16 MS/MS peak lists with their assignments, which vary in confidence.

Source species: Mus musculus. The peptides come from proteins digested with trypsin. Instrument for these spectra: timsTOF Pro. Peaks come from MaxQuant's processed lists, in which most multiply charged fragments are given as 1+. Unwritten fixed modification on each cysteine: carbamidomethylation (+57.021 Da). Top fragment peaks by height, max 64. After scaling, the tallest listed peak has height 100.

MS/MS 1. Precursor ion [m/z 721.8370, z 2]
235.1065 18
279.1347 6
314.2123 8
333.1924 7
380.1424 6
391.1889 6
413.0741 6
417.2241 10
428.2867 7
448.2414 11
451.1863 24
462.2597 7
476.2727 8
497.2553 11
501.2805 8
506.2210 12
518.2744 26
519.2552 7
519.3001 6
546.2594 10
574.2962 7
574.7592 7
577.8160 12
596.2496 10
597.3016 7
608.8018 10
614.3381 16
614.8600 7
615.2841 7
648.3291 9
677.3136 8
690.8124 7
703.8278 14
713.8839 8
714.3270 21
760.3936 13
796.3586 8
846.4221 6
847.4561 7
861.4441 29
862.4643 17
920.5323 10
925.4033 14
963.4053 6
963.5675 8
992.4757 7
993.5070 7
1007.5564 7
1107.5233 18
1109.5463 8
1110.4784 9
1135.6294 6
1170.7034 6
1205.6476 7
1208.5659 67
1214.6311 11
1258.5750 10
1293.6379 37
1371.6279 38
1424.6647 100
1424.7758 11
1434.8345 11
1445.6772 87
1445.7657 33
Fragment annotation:
y2 +WK	333.19
y4 +AN	518.27
y6 +K(+86.04)E	861.44
y7 +M	992.48
y8 +D	1107.52
y9 +T	1208.57
y10 +Y	1371.63
b2 +AY	235.11
b4 +TD	451.19
b6 +MK(+86.04)	796.36
b7 +E	925.40
b9 +AN	1110.48
y10-H2O(2+)	677.31
internal MK(+86.04)EA	546.26
Peptide call: AYTDMK(+86.04)EANWK
Estimated confidence: 0.90

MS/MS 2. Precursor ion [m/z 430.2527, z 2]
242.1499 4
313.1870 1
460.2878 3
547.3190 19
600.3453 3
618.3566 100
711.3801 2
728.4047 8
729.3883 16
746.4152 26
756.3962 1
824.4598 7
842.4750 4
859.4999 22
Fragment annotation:
y3 +K(+86.04)AR	460.29
y4 +S	547.32
y5 +A	618.36
y6 +Q	746.42
b2 +LQ	242.15
b3 +A	313.19
y5-H2O	600.35
y6-H2O	728.40
y6-NH3	729.39
parent	859.50
Peptide call: LQASK(+86.04)AR
Estimated confidence: 0.85

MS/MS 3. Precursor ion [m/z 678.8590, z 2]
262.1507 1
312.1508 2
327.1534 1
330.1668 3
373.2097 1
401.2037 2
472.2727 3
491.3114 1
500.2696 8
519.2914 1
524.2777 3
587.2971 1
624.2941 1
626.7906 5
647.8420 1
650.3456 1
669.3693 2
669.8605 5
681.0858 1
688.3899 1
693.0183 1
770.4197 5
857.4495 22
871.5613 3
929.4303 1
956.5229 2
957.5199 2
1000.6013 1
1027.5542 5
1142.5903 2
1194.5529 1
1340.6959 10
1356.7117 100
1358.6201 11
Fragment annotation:
y2 +SR	262.15
y4 +YV	524.28
y6 +VF	770.42
y7 +S	857.45
y8 +V	956.52
y9 +A	1027.55
y10 +D	1142.59
b2 +K(+86.04)D	330.17
b3 +A	401.20
b4 +V	500.27
b5 +S	587.30
b2-H2O	312.15
a3	373.21
a4	472.27
parent-H2O(2+)	669.86
parent	1356.71
y8 iso1	957.52
Peptide call: K(+86.04)DAVSVFYVSR
Estimated confidence: 0.90

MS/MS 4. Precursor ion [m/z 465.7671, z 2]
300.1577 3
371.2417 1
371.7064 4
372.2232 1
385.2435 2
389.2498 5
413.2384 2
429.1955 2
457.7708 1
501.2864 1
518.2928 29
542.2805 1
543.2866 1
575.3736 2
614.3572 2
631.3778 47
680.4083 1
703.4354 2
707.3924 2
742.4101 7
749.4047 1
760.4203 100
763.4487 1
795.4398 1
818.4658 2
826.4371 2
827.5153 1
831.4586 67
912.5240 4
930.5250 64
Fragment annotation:
y2 +K(+86.04)R	389.25
y3 +E	518.29
y4 +L	631.38
y5 +E	760.42
y6 +A	831.46
b3 +VAE	300.16
b4 +L	413.24
b5 +E	542.28
y2-H2O	371.24
y2-NH3	372.22
y4-NH3	614.36
y5-H2O	742.41
y5-H2O(2+)	371.71
a4	385.24
parent	930.53
Peptide call: VAELEK(+86.04)R
Estimated confidence: 0.90

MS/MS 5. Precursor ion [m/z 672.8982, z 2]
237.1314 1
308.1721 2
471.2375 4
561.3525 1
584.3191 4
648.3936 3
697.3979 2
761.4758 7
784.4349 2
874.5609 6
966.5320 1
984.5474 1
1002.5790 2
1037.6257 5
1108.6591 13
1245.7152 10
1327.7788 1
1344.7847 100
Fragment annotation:
y4	561.35
y5 +S	648.39
y6 +I	761.48
y7 +I	874.56
y8 +Y	1037.63
y9 +A	1108.66
y10 +H	1245.72
b2 +VH	237.13
b3 +A	308.17
b4 +Y	471.24
b5 +I	584.32
b6 +I	697.40
b7 +S	784.43
b9 +SL	984.55
b9-H2O	966.53
parent	1344.78
Peptide call: VHAYIISSLK(+86.04)K
Estimated confidence: 0.90

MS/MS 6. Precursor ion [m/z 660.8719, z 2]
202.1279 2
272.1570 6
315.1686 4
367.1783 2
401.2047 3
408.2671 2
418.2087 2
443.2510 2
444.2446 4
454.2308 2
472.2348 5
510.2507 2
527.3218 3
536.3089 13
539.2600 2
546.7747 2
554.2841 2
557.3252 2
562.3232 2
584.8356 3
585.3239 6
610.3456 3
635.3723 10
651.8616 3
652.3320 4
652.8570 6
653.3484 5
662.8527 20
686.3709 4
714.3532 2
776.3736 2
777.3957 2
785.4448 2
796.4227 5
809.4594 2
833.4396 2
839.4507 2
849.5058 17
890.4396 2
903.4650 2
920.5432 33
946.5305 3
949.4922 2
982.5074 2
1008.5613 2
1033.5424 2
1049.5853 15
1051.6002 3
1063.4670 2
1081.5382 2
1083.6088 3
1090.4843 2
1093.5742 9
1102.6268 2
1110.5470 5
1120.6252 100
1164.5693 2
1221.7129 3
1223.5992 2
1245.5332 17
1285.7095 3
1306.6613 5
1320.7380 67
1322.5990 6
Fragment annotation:
y4	536.31
y5 +V	635.37
y6 +K(+86.04)	849.51
y7 +A	920.54
y8 +E	1049.59
y9 +A	1120.63
y10(2+) +V	610.35
b3 +TVA	272.16
b4 +E	401.20
b5 +A	472.23
b6 +K(+86.04)	686.37
b7 +V	785.44
y9-H2O	1102.63
b5-H2O	454.23
a5	444.24
parent-H2O(2+)	651.86
parent	1320.74
internal K(+86.04)VE	443.25
Peptide call: TVAEAK(+86.04)VEFLK
Estimated confidence: 0.90

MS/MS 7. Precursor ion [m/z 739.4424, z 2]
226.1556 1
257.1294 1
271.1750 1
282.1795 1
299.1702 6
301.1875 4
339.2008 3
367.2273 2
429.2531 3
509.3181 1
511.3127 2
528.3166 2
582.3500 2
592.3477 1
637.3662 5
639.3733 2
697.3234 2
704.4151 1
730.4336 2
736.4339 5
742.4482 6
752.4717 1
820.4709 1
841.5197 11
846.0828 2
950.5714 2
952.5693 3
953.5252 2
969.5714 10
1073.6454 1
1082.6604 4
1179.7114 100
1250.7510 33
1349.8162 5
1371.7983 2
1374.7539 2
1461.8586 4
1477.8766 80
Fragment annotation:
y3 +GPK	301.19
y4 +Q	429.25
y5 +V	528.32
y6 +K(+86.04)	742.45
y7 +V	841.52
y8 +Q	969.57
y9 +L	1082.66
y10 +P	1179.71
y11 +A	1250.75
y12 +V	1349.82
b4	299.17
b6 +PL	509.32
b7 +Q	637.37
b8 +V	736.43
b9 +K(+86.04)	950.57
y2-H2O	226.16
a4	271.18
parent-H2O(2+)	730.43
parent	1477.88
internal APL	282.18
internal PLQ	339.20
Peptide call: AGVAPLQVK(+86.04)VQGPK
Estimated confidence: 0.90

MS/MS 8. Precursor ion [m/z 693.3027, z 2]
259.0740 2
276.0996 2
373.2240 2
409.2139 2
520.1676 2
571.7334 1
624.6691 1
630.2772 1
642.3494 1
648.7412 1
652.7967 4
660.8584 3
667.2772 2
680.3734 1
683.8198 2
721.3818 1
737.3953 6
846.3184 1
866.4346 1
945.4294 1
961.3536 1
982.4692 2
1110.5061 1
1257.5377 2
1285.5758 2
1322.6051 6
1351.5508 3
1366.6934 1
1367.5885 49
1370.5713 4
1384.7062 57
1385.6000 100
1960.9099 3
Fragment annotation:
y3 +SFR	409.21
y5 +K(+86.04)N	737.40
y6 +E	866.43
y8 +ED	1110.51
y9 +M(+15.99)	1257.54
b2 +QM(+15.99)	276.10
b4 +ED	520.17
b2-NH3	259.07
b6-NH3	846.32
parent	1385.60
Peptide call: QM(+15.99)EDEK(+86.04)NSFR
Estimated confidence: 0.40

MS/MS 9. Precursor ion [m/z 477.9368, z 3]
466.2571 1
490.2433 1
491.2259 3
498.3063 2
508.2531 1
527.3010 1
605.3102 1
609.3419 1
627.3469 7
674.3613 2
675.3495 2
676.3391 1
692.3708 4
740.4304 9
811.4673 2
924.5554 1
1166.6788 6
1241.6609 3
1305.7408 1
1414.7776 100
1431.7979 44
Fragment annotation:
y3 +K(+86.04)HK	498.31
y4 +E	627.35
y5 +L	740.43
y6 +A	811.47
y7 +L	924.56
y8(2+) +E	527.30
y9 +I	1166.68
b4	508.25
b6 +LA	692.37
y4-H2O	609.34
b4-H2O	490.24
b4-NH3	491.23
b6-H2O	674.36
b6-NH3	675.35
parent	1431.80
Peptide call: QHIELALEK(+86.04)HK
Estimated confidence: 0.90

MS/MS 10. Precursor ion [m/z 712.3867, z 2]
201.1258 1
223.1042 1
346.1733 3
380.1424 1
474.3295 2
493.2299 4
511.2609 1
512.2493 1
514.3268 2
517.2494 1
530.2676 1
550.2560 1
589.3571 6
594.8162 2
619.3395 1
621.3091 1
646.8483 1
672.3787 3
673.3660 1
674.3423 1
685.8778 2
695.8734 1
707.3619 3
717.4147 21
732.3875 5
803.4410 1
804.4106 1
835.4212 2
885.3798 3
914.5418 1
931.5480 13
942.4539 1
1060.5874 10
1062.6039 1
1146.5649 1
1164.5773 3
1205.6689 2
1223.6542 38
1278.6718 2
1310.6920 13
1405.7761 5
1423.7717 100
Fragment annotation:
y4	474.33
y5 +D	589.36
y6 +Q	717.41
y7 +K(+86.04)	931.55
y8 +E	1060.59
y9 +Y	1223.65
y10 +S	1310.69
b2 +LS	201.13
b4 +YE	493.23
b5 +K(+86.04)	707.36
b6 +Q	835.42
b9 +DTL	1164.58
b3-H2O	346.17
b8-H2O(2+)	517.25
b9-H2O	1146.56
parent	1423.77
Peptide call: LSYEK(+86.04)QDTLLK
Estimated confidence: 0.90

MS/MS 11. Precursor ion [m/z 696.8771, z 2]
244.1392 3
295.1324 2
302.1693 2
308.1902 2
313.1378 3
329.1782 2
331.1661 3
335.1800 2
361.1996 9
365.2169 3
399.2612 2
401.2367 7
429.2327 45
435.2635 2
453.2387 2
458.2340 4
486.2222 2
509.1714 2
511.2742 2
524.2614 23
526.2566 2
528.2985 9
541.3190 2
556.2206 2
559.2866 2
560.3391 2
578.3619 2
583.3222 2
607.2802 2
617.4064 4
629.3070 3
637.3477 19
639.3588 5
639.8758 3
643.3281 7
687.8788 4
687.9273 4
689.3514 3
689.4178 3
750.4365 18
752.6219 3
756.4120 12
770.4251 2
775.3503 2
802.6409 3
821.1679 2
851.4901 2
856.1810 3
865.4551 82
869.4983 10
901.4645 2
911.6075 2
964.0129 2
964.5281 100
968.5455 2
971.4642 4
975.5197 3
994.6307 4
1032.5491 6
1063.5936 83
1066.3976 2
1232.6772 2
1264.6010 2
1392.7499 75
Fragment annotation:
y2 +WR	361.20
y3 +Y	524.26
y4 +L	637.35
y5 +L	750.44
y6 +D	865.46
y7 +V	964.53
y8 +V	1063.59
y9(2+) +K(+86.04)	639.36
b3 +DK(+86.04)V	429.23
b4 +V	528.30
b5 +D	643.33
b6 +L	756.41
b7 +L	869.50
b8 +Y	1032.55
b2-NH3	313.14
b4-NH3	511.27
b7-H2O	851.49
a2	302.17
a3	401.24
parent-H2O(2+)	687.88
parent	1392.75
Peptide call: DK(+86.04)VVDLLYWR
Estimated confidence: 0.90

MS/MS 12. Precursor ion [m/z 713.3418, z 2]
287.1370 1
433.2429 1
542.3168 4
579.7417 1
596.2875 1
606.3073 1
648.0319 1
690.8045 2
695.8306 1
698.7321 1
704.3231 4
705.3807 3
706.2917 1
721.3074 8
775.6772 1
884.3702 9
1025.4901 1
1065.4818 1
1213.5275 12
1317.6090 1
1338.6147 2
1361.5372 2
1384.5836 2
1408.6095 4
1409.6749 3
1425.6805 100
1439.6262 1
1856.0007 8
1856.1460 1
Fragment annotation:
y5	721.31
y6 +Y	884.37
y8 +DK(+86.04)	1213.53
b4	542.32
b5 +Y	705.38
b8 +CEA	1065.48
parent	1425.68
Peptide call: LVDK(+86.04)YCEAWR
Estimated confidence: 0.40

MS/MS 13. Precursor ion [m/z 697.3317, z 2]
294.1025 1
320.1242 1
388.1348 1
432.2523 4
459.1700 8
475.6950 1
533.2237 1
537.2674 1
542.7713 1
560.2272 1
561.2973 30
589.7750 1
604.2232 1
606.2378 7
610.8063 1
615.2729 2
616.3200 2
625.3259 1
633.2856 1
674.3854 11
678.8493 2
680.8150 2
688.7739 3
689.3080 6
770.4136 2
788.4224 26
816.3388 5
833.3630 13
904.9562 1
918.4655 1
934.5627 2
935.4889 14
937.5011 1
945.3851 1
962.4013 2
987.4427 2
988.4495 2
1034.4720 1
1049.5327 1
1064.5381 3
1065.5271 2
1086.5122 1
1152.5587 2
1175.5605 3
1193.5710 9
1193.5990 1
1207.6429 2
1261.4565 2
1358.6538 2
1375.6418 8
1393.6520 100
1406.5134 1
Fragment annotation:
y3 +K(+72.02)GR	432.25
y4 +E	561.30
y5 +I	674.39
y6 +N	788.42
y7 +F	935.49
y8 +E	1064.54
y9 +E	1193.57
b4	459.17
b5 +F	606.24
b7 +NI	833.36
b8 +E	962.40
y6-H2O	770.41
y7-NH3	918.47
y9-H2O	1175.56
b7-NH3	816.34
b8-NH3	945.39
parent	1393.65
internal EEE	388.13
Peptide call: AEEEFNIEK(+72.02)GR
Estimated confidence: 0.90

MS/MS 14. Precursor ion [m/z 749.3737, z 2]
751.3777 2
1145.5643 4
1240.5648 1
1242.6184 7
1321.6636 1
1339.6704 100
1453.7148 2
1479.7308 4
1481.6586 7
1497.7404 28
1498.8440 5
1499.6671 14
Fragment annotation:
y9	1145.56
y10 +P	1242.62
y11 +P	1339.67
y11-H2O	1321.66
parent	1497.74
Peptide call: GTPPPSDQEK(+72.02)ELK
Estimated confidence: 0.35

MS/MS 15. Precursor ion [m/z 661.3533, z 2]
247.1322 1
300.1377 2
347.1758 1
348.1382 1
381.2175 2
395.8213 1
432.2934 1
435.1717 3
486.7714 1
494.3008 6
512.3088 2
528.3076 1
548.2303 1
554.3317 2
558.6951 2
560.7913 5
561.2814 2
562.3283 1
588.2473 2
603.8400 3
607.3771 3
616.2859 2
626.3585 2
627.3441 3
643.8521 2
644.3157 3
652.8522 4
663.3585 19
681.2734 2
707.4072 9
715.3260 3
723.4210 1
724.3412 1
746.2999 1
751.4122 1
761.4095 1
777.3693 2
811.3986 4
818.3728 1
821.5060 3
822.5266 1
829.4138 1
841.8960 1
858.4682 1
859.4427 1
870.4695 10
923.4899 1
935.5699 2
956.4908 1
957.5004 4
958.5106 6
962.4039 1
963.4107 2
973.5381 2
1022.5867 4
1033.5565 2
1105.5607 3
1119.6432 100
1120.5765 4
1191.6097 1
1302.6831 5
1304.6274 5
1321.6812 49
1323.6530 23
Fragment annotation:
y3 +YAK	381.22
y4 +L	494.30
y5 +L	607.38
y6 +K(+86.04)	821.51
y7 +N	935.57
y8 +S	1022.59
y9 +P	1119.64
y10(2+) +S	603.84
b6	715.33
b7-NH3	811.40
b8-H2O	923.49
parent-NH3(2+)	652.85
Peptide call: DSPSNK(+86.04)LLYAK
Estimated confidence: 0.90

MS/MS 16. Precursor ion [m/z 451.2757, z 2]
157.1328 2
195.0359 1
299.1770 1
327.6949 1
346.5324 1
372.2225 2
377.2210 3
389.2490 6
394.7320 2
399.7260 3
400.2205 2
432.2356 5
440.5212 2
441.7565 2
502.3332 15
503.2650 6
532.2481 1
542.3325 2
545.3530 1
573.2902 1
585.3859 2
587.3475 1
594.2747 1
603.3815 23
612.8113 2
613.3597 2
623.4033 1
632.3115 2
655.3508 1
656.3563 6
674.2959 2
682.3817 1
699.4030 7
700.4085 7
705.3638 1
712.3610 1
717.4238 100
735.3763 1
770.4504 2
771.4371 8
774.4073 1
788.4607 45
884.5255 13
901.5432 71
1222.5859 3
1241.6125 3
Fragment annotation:
y2 +K(+86.04)R	389.25
y3 +L	502.33
y4 +T	603.38
y5 +N	717.42
y6 +A	788.46
y6(2+)	394.73
b4	400.22
y2-NH3	372.22
y6-H2O	770.45
y6-NH3	771.44
a2	157.13
parent	901.54
Peptide call: LANTLK(+86.04)R
Estimated confidence: 0.90